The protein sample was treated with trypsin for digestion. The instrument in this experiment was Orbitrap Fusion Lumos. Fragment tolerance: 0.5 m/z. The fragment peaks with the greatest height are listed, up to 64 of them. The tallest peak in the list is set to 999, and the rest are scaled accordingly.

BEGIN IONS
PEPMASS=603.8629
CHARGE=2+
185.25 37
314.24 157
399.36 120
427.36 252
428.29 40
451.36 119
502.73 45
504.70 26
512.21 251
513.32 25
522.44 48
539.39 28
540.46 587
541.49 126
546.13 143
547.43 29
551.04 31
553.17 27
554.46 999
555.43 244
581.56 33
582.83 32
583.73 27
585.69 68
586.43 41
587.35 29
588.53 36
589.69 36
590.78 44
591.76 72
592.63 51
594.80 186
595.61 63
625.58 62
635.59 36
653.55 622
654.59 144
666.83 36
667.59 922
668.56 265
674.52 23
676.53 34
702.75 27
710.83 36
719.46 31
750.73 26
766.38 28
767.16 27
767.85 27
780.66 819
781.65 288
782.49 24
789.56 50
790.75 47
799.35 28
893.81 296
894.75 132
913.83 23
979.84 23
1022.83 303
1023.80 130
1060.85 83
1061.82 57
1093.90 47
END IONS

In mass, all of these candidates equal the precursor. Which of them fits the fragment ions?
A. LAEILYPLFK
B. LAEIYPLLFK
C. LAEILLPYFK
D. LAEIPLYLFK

C fits best.

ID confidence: secure, 99%
Ion assignments: 185.25 -> b(2) | 314.24 -> b(3) | 399.36 -> a(4) | 427.36 -> b(4) | 428.29 -> b(4) M+1 | 512.21 -> y(8)²⁺ | 522.44 -> b(5)-H2O | 540.46 -> b(5) | 541.49 -> b(5) M+1 | 547.43 -> y(9)²⁺ | 554.46 -> y(4) | 555.43 -> y(4) M+1 | 594.80 -> parent-H2O²⁺ | 625.58 -> a(6) | 635.59 -> b(6)-H2O | 653.55 -> b(6) | 654.59 -> b(6) M+1 | 667.59 -> y(5) | 668.56 -> y(5) M+1 | 750.73 -> b(7) | 780.66 -> y(6) | 781.65 -> y(6) M+1 | 893.81 -> y(7) | 894.75 -> y(7) M+1 | 913.83 -> b(8) | 1022.83 -> y(8) | 1023.80 -> y(8) M+1 | 1060.85 -> b(9) | 1061.82 -> b(9) M+1 | 1093.90 -> y(9)